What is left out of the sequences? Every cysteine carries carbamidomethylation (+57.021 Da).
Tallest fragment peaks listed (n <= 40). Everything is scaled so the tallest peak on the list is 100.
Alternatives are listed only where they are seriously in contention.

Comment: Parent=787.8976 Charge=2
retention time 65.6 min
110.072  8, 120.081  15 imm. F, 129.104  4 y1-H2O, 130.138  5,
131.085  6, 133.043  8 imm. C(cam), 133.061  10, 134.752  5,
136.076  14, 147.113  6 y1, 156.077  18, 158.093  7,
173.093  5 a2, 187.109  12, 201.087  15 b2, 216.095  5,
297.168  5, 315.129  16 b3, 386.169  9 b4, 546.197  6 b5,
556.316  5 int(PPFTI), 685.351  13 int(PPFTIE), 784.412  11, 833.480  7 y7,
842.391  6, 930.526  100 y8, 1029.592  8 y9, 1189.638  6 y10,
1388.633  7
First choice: AENACVPPFTIEVK - very high
Molecular formula: C70H111N17O22S; Error: -0.2 ppm; Explained intensity: 66%; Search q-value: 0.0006; Protein: Glycine amidinotransferase, mitochondrial (GATM, P50440); Residues: 83-96; Protein's organism: Homo sapiens

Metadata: Species: Homo sapiens. Conditions of this sample: material: laser-microdissected kidney biopsy tissue (FFPE); clinical group: idiopathic nephrotic syndrome. enzyme=trypsin. Spectra were recorded on Orbitrap Exploris 480 using HCD fragmentation.